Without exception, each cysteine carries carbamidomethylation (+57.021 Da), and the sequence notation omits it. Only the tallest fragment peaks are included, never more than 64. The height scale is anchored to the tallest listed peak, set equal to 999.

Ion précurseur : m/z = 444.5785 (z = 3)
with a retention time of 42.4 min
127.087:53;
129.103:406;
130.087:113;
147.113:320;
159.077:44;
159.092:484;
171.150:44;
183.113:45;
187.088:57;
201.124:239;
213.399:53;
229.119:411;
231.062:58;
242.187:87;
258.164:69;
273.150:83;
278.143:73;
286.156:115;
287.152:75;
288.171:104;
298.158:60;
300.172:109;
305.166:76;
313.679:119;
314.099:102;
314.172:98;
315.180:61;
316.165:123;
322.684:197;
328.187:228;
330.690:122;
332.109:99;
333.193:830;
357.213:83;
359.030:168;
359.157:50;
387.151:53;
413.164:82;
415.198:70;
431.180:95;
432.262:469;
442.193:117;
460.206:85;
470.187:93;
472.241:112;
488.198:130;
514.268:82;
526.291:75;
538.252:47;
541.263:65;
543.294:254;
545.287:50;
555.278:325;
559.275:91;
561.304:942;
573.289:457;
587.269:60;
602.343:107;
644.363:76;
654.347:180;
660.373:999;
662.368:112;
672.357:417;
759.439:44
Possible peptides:
  LKDDTVVEVWK (prob. 99%)
Modified residues: none; Molecular formula: C61H98N14O19; Monoisotopic mass: 1330.7133 Da; Mass error: +0.3 ppm; Explained intensity: 78%; Backbone bonds with an ion: 9 of 10; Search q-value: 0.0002; Precursor neutral mass: 1330.714 Da; Order taken from the database: L1-K2
Annotated peaks:
  660.37 y5
  561.30 y4
  333.19 y2
  159.09 immonium W
  432.26 y3
  573.29 b5
  672.36 b6
  229.12 int VE
  129.10 y1-H2O
  555.28 b5-H2O
  147.11 y1
  543.29 y4-H2O
  201.12 int TV
  328.19 int VVE
  654.35 b6-H2O
  316.17 y2-NH3
  330.69 y5(2+)
  286.16 int VW
  130.09 y1-NH3
  472.24 b4
  314.10 int DDT-H2O
  332.11 int DDT
  431.18 int DDTV
  242.19 b2
  460.21 int KDDT
  357.21 b3
  514.27 int VEVW
  644.36 a6
  278.14 b5-H2O(2+)
  415.20 int EVW
  315.18 y2-H2O
  231.06 int DD
  359.16 int KDD
  183.11 int TV-H2O
  759.44 y6

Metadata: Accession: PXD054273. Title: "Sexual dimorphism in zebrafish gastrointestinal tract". In terms of species, the sample is from Danio rerio. Experimental condition: material: gastrointestinal tract. The digesting enzyme was trypsin. The instrument in this experiment was Q Exactive HF; ions were fragmented by HCD.